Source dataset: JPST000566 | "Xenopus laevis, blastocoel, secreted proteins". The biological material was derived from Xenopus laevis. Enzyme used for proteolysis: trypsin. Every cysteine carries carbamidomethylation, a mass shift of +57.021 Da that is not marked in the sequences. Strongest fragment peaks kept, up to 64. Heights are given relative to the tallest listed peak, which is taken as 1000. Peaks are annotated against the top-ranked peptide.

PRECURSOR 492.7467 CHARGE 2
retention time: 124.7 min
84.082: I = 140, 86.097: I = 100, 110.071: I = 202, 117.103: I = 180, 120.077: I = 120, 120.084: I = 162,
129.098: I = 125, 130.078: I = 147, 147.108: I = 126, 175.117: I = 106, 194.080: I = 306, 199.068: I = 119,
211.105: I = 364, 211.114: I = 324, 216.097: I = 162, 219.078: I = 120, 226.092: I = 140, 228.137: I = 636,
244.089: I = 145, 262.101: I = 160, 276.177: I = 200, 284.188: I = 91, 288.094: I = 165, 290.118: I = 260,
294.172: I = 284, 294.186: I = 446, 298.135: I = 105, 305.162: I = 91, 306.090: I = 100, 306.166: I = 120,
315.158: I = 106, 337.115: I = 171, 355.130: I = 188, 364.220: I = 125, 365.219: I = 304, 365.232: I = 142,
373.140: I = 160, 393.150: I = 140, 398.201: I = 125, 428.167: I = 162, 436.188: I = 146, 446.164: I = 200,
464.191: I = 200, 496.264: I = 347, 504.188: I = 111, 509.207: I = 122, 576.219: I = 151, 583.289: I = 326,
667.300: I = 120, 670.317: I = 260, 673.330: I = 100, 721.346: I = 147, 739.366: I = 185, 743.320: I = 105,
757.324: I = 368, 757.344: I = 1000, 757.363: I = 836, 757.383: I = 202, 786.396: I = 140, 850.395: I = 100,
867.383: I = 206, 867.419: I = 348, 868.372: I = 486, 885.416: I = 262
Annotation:
147.108: y1 +K
294.186: y2 +F
365.219: y3 +A
496.264: y4 +M
583.289: y5 +S
670.317: y6 +S
757.363: y7 +S
885.416: y8 +Q
228.137: b2 +VQ
315.158: b3 +S
739.366: y7-H2O
867.419: y8-H2O
868.372: y8-NH3
211.105: b2-NH3
298.135: b3-NH3
244.089: internal SSS-H2O
262.101: internal SSS
290.118: internal SMA
393.150: internal SSSM
84.082: imm(K-NH3)
What it could be:
#1 VQSSSMAFK: 0.99
Mods: none | Share of listed intensity explained: 43% | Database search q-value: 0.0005 | Neutral mass: 983.479 Da